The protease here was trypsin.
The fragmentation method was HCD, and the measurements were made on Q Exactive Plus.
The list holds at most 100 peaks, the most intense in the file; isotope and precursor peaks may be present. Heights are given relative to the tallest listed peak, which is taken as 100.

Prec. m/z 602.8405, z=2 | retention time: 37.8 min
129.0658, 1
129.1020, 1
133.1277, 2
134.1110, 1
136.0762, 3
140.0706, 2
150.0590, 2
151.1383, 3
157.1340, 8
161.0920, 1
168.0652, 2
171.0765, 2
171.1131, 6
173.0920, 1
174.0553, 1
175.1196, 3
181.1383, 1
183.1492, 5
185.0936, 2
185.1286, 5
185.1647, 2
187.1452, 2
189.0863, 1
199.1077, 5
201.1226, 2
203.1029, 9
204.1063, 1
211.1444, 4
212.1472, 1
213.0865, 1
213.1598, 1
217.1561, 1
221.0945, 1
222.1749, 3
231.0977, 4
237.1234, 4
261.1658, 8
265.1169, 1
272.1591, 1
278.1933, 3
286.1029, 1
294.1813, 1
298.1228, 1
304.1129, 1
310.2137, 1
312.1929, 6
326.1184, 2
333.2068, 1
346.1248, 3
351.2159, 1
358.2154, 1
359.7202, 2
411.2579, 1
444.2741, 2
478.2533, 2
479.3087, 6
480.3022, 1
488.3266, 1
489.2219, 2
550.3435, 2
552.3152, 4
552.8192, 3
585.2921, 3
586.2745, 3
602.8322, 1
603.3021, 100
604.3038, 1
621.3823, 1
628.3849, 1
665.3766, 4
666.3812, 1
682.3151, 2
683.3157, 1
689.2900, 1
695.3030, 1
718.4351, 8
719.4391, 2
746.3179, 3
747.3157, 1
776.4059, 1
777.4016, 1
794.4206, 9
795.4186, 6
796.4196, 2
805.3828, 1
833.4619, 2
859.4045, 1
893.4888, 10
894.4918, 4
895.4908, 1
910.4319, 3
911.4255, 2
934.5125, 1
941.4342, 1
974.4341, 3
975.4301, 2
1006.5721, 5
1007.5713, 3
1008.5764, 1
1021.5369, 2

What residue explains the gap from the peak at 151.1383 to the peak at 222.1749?
The difference is 71.0366, which corresponds to alanine (A), residue mass 71.0371.

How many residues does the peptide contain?
It contains 11 residues.

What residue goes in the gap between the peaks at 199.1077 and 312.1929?
The spacing comes out at 113.0852. That corresponds to leucine or isoleucine (L/I), residue mass 113.0841.

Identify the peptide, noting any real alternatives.
TPLVESVQEAK[Label:2H(4)] - very high

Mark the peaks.
133.1277 (y1-H2O) | 134.1110 (y1-NH3) | 151.1383 (y1) | 171.1131 (a2) | 199.1077 (b2) | 222.1749 (y2) | 294.1813 (b3-H2O) | 310.2137 (int PLV) | 312.1929 (b3) | 333.2068 (y3-H2O) | 351.2159 (y3) | 411.2579 (b4) | 552.3152 (y10++) | 552.8192 (y10++ isotope) | 665.3766 (y6) | 666.3812 (y6 isotope) | 776.4059 (y7-H2O) | 794.4206 (y7) | 795.4186 (y7 isotope) | 796.4196 (y7 2nd isotope) | 893.4888 (y8) | 894.4918 (y8 isotope) | 895.4908 (y8 2nd isotope) | 1006.5721 (y9) | 1007.5713 (y9 isotope) | 1008.5764 (y9 2nd isotope)

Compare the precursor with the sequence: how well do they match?
theoretical_mz=602.8397; error=+1.3 ppm.

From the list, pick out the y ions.
y1, y2, y3, y6, y7, y8, y9 and y10.